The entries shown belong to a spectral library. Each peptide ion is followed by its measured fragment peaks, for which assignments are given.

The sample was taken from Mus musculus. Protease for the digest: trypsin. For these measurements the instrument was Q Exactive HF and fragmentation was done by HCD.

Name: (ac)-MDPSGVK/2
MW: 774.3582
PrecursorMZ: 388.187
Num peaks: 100
101.071 12
102.055 2
104.053 78 imm(M)
110.072 24
115.087 3
117.103 2
120.081 40
127.087 6
129.066 5
129.103 54 y_1-H2O
130.065 6
130.087 31 y_1-NH3
132.081 6
136.076 27
143.118 3
146.064 92 a_1
146.077 3
147.113 45 y_1
156.078 2
159.092 9
169.134 7
170.060 10
171.113 4
171.150 8
174.058 55 b_1
175.119 5
183.113 3
185.092 9 PS internal
185.129 6
187.144 5
197.129 3
199.181 2
200.140 2
201.123 8
204.135 7
205.064 2
207.114 6
213.086 3 DP internal
226.119 5
228.134 2
229.117 3
242.114 7 PSG internal
242.152 2
244.146 7 y_5²⁺
244.171 11
246.182 5 y_2
253.094 6
260.198 5
263.137 5
275.172 4
284.142 7
286.153 2
294.183 4
301.187 9
301.661 3 y_6²⁺
303.202 13 y_3
306.689 6
311.175 2
313.188 13
314.174 6
339.132 5
341.182 14 PSGV internal
345.225 4
348.233 2
357.142 8 DPSG internal
371.230 2
390.235 15 y_4
391.197 9
416.263 6
417.257 4
428.215 8
438.911 4
439.241 2
456.211 7
469.278 6 y_5-H2O
481.288 12
487.288 100 y_5
490.274 5
525.281 5
546.371 2
547.294 12
547.376 5
548.306 2
563.297 5
585.293 2 y_6-NH3
589.334 6
600.362 10
602.315 46 y_6
628.356 5
646.373 2
649.848 2
657.859 5
658.370 5
659.356 6
662.332 14
675.438 2
691.871 5
707.390 5
755.918 6
756.411 12
Conf.: high, 99%

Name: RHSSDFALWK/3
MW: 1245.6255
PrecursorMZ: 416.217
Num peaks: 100
102.055 9
110.072 100 imm(H)
110.080 3
112.087 10 imm(R-NH3)
115.087 7
120.081 26 imm(F)
129.066 7
129.102 27 y_1-H2O
130.086 23 y_1-NH3
133.590 3
136.076 10
141.066 6
144.081 3
147.113 26 y_1
147.587 7 b_2²⁺
153.102 3
155.082 5
157.097 5
159.092 21 imm(W)
166.061 13
171.113 17
178.134 4
181.097 6
185.092 5
185.165 5
191.103 4 b_3²⁺
197.103 7
197.128 48
199.107 12
212.102 10
214.129 6
215.139 10
219.627 9
223.155 9
225.124 15
225.614 4 b_4-H2O²⁺
226.155 9
234.124 10
235.121 7
244.165 28
251.150 27
283.128 4 b_5-H2O²⁺
292.133 13 b_5²⁺
294.167 7 b_2
299.135 8
313.190 4
324.718 7
331.198 12
333.191 13 y_2
339.219 5
364.235 5
365.668 4 b_6²⁺
381.211 4
437.276 3
438.245 41
439.734 4
440.245 9
445.244 2
450.775 6
451.277 11
467.273 4
472.945 7
473.278 10
509.323 10
512.375 6
517.313 7 y_4
525.272 11
527.321 5
527.822 5
528.320 6
537.317 15
539.378 12
540.369 13
540.819 3
541.312 10
541.823 11
542.294 26
550.328 9
583.258 18 b_5
620.391 4
643.338 5
644.344 6
648.430 5
650.411 3
653.328 2
653.453 2
654.333 4
676.429 12
677.432 12
722.382 5
723.376 11
730.326 4 b_6
736.492 4
740.396 19
741.398 31
763.483 11
764.489 14
801.361 7 b_7
900.543 8
901.542 17
Conf.: high, 99%

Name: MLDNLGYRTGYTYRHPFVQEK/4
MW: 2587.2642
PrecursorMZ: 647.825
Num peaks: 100
101.071 7 imm(Q)
102.055 5 imm(E)
104.053 58 imm(M)
110.072 10 imm(H)
120.081 9 imm(F)
129.102 22 y_1-H2O
130.086 14 y_1-NH3
136.076 18 imm(Y)
147.113 25 y_1
157.134 6
172.116 28
173.128 4
185.129 9
201.123 5
213.464 4
217.137 89 a_2
230.078 5 DN internal
240.133 4
245.132 14 b_2
249.159 3
258.144 9 y_2-H2O
260.197 6
276.155 9 y_2
343.161 4 LDN internal
360.159 5 b_3
386.203 5 y_3-H2O
387.187 8 y_3-NH3
404.212 4 y_3
503.280 4 y_4
552.648 4
552.988 8
590.306 4
598.829 5
599.322 4
604.311 4
605.309 5
623.361 6
623.693 16
624.345 4
635.818 4
636.078 7
636.323 5
638.825 3
639.319 3
643.322 4 precursor-H2O⁴⁺
668.002 17 y_16³⁺
684.017 3
690.667 4
705.355 6
705.701 7 y_17³⁺
728.353 3
730.850 5
733.690 5
738.031 4
743.713 32 y_18³⁺
747.403 11 y_6
767.370 4
770.366 3
776.054 8
776.381 24
782.055 100 y_19³⁺
785.715 6
787.381 6
799.385 6
799.881 9
805.410 4
813.737 4
814.075 8
819.750 62 y_20³⁺
823.068 4
823.414 8
834.402 7
855.917 6
884.451 3 y_7
913.444 4
921.443 6 b_15²⁺
921.933 5
954.447 5
955.436 4
956.982 5
964.481 3 y_15-NH3²⁺
970.982 10
977.477 4
992.979 4 y_16-NH3²⁺
997.462 8
998.453 4
1001.494 4 y_16²⁺
1013.497 3
1027.509 6
1034.998 8 b_17-NH3²⁺
1041.997 4
1085.541 5
1086.021 3
1091.536 7
1099.528 7
1110.560 5
1111.541 4
1156.054 3
1156.567 6
1157.052 4 b_19²⁺
Conf.: high, 99%

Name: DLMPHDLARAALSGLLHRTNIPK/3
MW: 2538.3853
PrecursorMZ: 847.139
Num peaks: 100
101.072 7
104.053 23 imm(M)
110.072 20 imm(H)
120.081 19
129.103 26 y_1-H2O
130.087 10 y_1-NH3
136.076 22
147.113 22 y_1
156.048 7
171.114 3
195.088 8
201.123 28 a_2
226.156 15 y_2-H2O
229.118 39 b_2
244.166 73 y_2
358.155 8
359.157 8
360.159 12 b_3
522.783 4
527.250 4
590.251 4
594.283 4
596.306 4 b_11²⁺
646.370 4
679.052 4
691.371 4
695.399 3
696.362 4 b_13²⁺
717.304 4
718.300 16
721.403 4
721.749 4
722.078 10
724.881 4 b_14²⁺
727.422 64 y_20³⁺
727.754 100 y_20³⁺ iso1
728.733 15
729.058 4
756.755 7
766.094 7
766.424 14
767.404 4
767.924 4
771.105 9 y_21³⁺
771.434 18 y_21³⁺ iso1
781.904 4
792.418 3
804.455 3
805.114 7
808.797 8 y_22³⁺
809.131 20 y_22³⁺ iso1
819.348 20
828.438 9
829.328 18
829.918 4
832.443 3
833.443 6
837.439 3
838.449 8
838.927 9
841.138 3 precursor-H2O³⁺
841.466 27 precursor-NH3³⁺
842.446 14
843.962 7
848.740 11
865.503 15 y_7
871.155 4
903.437 3
912.497 4
916.061 11 y_17²⁺
916.565 16 y_17²⁺ iso1
955.558 6
969.044 12
973.562 9 y_18²⁺
978.569 8 y_8
980.487 4
984.507 3
1020.562 4
1026.548 9 b_19-NH3²⁺
1027.073 10
1033.553 4
1035.533 4
1042.095 9 y_19²⁺
1042.579 8
1044.548 15
1066.563 4
1070.534 10
1082.110 8 y_20-NH3²⁺
1083.588 7
1090.633 53 y_20²⁺
1091.128 87 y_20²⁺ iso1
1092.579 18
1094.548 3
1134.638 32
1148.634 34 b_21²⁺
1150.579 8
1156.639 10
1187.577 3
1206.651 4
1235.728 4 y_11
Conf.: high, 99%

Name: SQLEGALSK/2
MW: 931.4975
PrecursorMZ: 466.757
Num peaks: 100
101.071 8 imm(Q)
102.055 33 imm(E)
105.066 35
110.072 42
112.087 8
115.087 9
120.081 46
129.066 5
129.102 100 y_1-H2O
130.086 60 y_1-NH3
136.076 72
141.103 23
147.113 65 y_1
157.134 4
159.077 8
159.113 4
169.097 17
171.076 4
173.129 5
175.119 10
181.061 16
184.072 9
186.124 13
187.107 9
187.144 8
190.053 4
197.129 9
199.071 12 b_2-NH3
201.124 5 y_4-NH3²⁺
204.134 52
207.113 9
212.068 4
214.671 4
215.139 9
216.098 40 b_2
218.149 4
226.119 4
229.094 4
234.145 17 y_2
243.136 4
244.129 4
244.165 14
291.166 9
299.148 8
308.154 10
310.177 5
317.219 8
329.186 5 b_3
347.230 5 y_3
351.185 3
364.875 12
371.192 4 QLE internal
418.266 8 y_4
430.232 9
434.726 4
438.893 8
439.234 4
440.884 10
454.890 5
457.244 5
475.290 19 y_5
477.779 5
478.280 8
502.780 4
516.256 8
521.800 4
522.265 4
529.296 4
539.632 8
542.964 3
546.307 8
546.806 13
554.290 5
557.284 3
558.292 4
574.301 9
575.301 18
578.651 8
584.821 7
586.319 16 y_6-H2O
589.806 4
594.814 4
595.303 10
597.288 9
603.825 4
604.328 28 y_6
613.323 4
615.305 10
633.326 3
641.833 9
650.846 9
668.328 5
700.398 15 y_7-NH3
717.417 42 y_7
728.384 9
739.357 4
763.380 22
785.399 8
828.456 5 y_8-NH3
834.417 23
Conf.: high, 99%

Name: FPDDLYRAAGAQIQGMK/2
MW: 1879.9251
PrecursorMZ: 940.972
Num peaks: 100
101.072 25 imm(Q)
104.548 27
104.604 34
104.660 18
110.072 9
120.081 27 imm(F)
129.102 56 y_1-H2O
130.087 29 y_1-NH3
136.076 22 imm(Y)
138.056 16
147.101 7
147.113 89 y_1
199.108 8
204.087 6
213.572 26
215.140 30
227.103 16
235.233 7
235.358 13
235.384 7
240.098 7
242.150 8 QI internal
243.135 18
258.110 30
262.140 19
278.154 21 y_2
298.141 17
325.187 7
335.175 71 y_3
353.185 8
375.225 6
445.226 18 y_4-H2O
446.209 22 y_4-NH3
463.234 38 y_4
474.276 16
475.184 9 b_4
570.286 6
576.320 24 y_5
579.788 7
639.827 7
653.317 43 b_12²⁺
689.363 7
695.866 8
703.881 45 y_13²⁺
761.396 51 y_14²⁺
773.893 9 b_14²⁺
776.394 7
802.397 25 b_15²⁺
804.400 16
812.918 9
813.416 16
818.912 23 y_15²⁺
832.439 29 y_8
839.402 6
867.438 47 y_16²⁺
877.446 8
903.464 20
906.435 16
912.455 10
923.464 18
927.980 6
931.966 37 precursor-H2O²⁺
932.464 100 precursor-NH3²⁺
933.445 31
936.477 7
938.085 16
938.472 37
938.668 8
969.519 36
974.512 8 y_10
978.462 8 b_8
1049.507 24 b_9
1067.499 6
1084.541 7
1106.531 7 b_10
1167.564 7
1176.592 9
1177.569 22 b_11
1193.607 7
1241.097 7
1277.639 7 a_12
1280.605 6
1289.618 39
1290.138 23
1293.674 6 y_12
1305.633 36 b_12
1316.762 6
1317.734 8
1383.680 8
1390.728 27
1406.764 7 y_13
1418.716 39 b_13
1507.705 9
1546.751 33
1547.763 35
1548.796 6
1603.794 7 b_15
1621.798 6
1734.820 16 b_16
1735.825 20 b_16 iso1
Conf.: high, 99%